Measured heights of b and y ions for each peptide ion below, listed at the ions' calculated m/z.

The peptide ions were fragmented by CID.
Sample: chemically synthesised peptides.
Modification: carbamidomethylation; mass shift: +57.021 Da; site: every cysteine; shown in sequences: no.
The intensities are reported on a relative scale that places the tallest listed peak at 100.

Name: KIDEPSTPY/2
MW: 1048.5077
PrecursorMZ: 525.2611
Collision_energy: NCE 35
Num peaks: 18
182.0812 2 y(1)
242.1863 1 b(2)
279.1339 84 y(2)
292.1579 1 b(5)^2
357.2133 1 b(3)
380.1816 3 y(3)
386.1978 1 b(7)^2
434.7242 7 b(8)^2
467.2137 1 y(4)
486.2558 19 b(4)
564.2664 19 y(5)
583.3086 1 b(5)
670.3406 3 b(6)
693.3090 1 y(6)
771.3883 100 b(7)
808.3359 1 y(7)
868.4411 1 b(8)
921.4200 1 y(8)

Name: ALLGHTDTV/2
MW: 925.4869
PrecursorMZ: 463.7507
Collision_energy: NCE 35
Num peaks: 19
185.1284 38 b(2)
219.1339 8 y(2)
297.1739 4 b(6)^2
298.2125 9 b(3)
315.1481 1 y(6)^2
334.1609 1 y(3)
355.2340 2 b(4)
371.6901 28 y(7)^2
405.2112 77 b(8)^2
428.2322 7 y(8)^2
435.2086 16 y(4)
492.2929 3 b(5)
572.2675 2 y(5)
593.3406 3 b(6)
629.2889 31 y(6)
708.3675 14 b(7)
742.3730 100 y(7)
809.4152 46 b(8)
855.4570 1 y(8)

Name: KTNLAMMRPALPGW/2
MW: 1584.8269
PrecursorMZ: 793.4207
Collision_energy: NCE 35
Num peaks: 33
230.1499 1 b(2)
262.1186 4 y(2)
344.1928 1 b(3)
359.1714 44 y(3)
457.2769 3 b(4)
464.2471 1 y(8)^2
472.2554 5 y(4)
473.7517 1 b(8)^2
522.2781 1 b(9)^2
528.3140 7 b(5)
543.2925 1 y(5)
557.7966 4 b(10)^2
565.2859 1 y(10)^2
614.3387 13 b(11)^2
640.3453 14 y(6)
659.3545 8 b(6)
662.8651 10 b(12)^2
678.8494 1 y(12)^2
691.3758 18 b(13)^2
729.3732 6 y(13)^2
796.4464 1 y(7)
927.4869 25 y(8)
946.4961 28 b(8)
1043.5488 2 b(9)
1058.5273 40 y(9)
1114.5859 6 b(10)
1129.5646 38 y(10)
1227.6700 100 b(11)
1242.6486 6 y(11)
1324.7228 1 b(12)
1356.6915 12 y(12)
1381.7443 1 b(13)
1457.7391 18 y(13)

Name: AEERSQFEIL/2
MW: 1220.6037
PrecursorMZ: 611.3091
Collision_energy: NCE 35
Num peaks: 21
201.0870 1 b(2)
245.1860 6 y(2)
287.1350 1 b(5)^2
330.1296 1 b(3)
351.1643 1 b(6)^2
374.2286 1 y(3)
424.6985 1 b(7)^2
446.7480 1 y(7)^2
486.2307 2 b(4)
489.2198 22 b(8)^2
521.2970 3 y(4)
545.7618 100 b(9)^2
573.2627 1 b(5)
649.3555 1 y(5)
701.3213 6 b(6)
736.3876 1 y(6)
848.3897 6 b(7)
892.4887 1 y(7)
977.4323 27 b(8)
1021.5313 1 y(8)
1090.5164 4 b(9)

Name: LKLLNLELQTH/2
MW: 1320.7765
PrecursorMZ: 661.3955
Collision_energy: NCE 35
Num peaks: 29
242.1863 14 b(2)
257.1244 12 y(2)
291.7023 1 b(5)^2
314.1585 1 y(5)^2
355.2704 23 b(3)
370.7005 1 y(6)^2
385.1830 6 y(3)
412.7657 1 b(7)^2
427.7220 1 y(7)^2
468.3544 18 b(4)
469.3077 4 b(8)^2
484.2640 1 y(8)^2
498.2671 27 y(4)
533.3370 1 b(9)^2
540.8060 1 y(9)^2
582.3973 10 b(5)
583.8608 5 b(10)^2
604.8535 20 y(10)^2
627.3097 38 y(5)
695.4814 19 b(6)
740.3937 35 y(6)
824.5240 21 b(7)
854.4366 71 y(7)
937.6081 15 b(8)
967.5208 63 y(8)
1065.6666 23 b(9)
1080.6047 100 y(9)
1166.7144 35 b(10)
1208.6997 1 y(10)

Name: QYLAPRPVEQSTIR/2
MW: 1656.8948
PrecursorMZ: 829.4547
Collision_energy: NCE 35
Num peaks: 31
288.2030 7 y(2)
292.1292 4 b(2)
389.2507 6 y(3)
405.2133 37 b(3)
463.2664 25 b(8)^2
465.2562 6 y(8)^2
476.2504 8 b(4)
476.2827 8 y(4)
527.7877 3 b(9)^2
543.3067 13 y(9)^2
573.3031 8 b(5)
591.8170 36 b(10)^2
591.8331 36 y(10)^2
604.3413 60 y(5)
627.3517 24 y(11)^2
635.3329 4 b(11)^2
729.4042 43 b(6)
733.3839 10 y(6)
742.3988 10 b(13)^2
765.4254 100 y(13)^2
832.4523 1 y(7)
925.5254 10 b(8)
929.5051 58 y(8)
1054.5680 71 b(9)
1085.6062 4 y(9)
1182.6266 13 b(10)
1182.6589 13 y(10)
1269.6586 13 b(11)
1366.7802 1 y(12)
1370.7063 9 b(12)
1483.7904 22 b(13)